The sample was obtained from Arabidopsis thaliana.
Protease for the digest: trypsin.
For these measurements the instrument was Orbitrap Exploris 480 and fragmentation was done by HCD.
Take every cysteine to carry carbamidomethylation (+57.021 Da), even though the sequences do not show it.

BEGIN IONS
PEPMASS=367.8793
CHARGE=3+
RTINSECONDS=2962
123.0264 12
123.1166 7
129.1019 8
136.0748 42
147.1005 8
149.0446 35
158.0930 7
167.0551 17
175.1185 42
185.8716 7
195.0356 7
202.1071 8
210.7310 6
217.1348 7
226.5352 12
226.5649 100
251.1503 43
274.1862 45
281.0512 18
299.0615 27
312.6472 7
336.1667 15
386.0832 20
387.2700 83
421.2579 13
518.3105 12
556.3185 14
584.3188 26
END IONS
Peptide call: LHLGYMLVR (prob. 0.99)
Calculated mass: 1100.6165 Da | Error: -0.4 ppm | Intensity explained: 51% | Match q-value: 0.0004 | Neutral mass: 1100.616 Da | Residues whose order the peaks leave open: L1-H2, L3-G4
Fragment assignments: immonium Y = 136.07; y1-NH3 = 158.09; y1 = 175.12; b2 = 251.15; y2 = 274.19; y3 = 387.27; b4 = 421.26; y4 = 518.31; a5 = 556.32; b5 = 584.32